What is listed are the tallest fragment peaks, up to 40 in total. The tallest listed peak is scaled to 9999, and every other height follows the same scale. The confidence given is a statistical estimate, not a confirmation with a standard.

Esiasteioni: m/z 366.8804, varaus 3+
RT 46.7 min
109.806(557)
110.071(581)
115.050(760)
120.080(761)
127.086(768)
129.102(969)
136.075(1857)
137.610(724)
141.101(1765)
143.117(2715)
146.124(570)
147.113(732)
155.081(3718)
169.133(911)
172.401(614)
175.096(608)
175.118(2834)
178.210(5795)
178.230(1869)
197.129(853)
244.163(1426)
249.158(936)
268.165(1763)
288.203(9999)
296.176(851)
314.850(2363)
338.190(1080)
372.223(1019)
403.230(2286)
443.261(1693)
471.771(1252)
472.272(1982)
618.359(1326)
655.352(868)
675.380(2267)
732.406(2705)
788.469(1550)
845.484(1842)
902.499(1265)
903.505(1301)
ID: VPGISK(gg)DLR
Assignment confidence: 0.99
Molecular formula: C47H83N15O15
Monoisotopic mass: 1097.6193 Da
Cleavages seen: 6 of 8
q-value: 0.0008
Protein match: Vacuolar protein sorting-associated protein 45 (VPS45, Q9NRW7)
Species: Homo sapiens
Residues whose order the peaks leave open: V1-P2, S5-K6
Marked peaks: {"a(2)": 169.133, "y(1)": 175.118, "b(2)": 197.129, "PGI internal": 268.165, "y(2)": 288.203, "y(3)": 403.230, "ISK(gg) internal": 443.261, "y(5)": 732.406, "y(6)": 845.484, "y(7)": 902.499, "y(7) 13C": 903.505}

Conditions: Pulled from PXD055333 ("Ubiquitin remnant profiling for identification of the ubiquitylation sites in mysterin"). Sampled organism(s): Homo sapiens. The sample: strain: HEK293T; material: cells; genotype: mysterin RZ finger mutant (H4509A) overexpression; extract: K-ε-GG ubiquitin remnant peptide enrichment. For digestion, trypsin was used. Fragmentation by HCD; spectra measured on Orbitrap Fusion Lumos.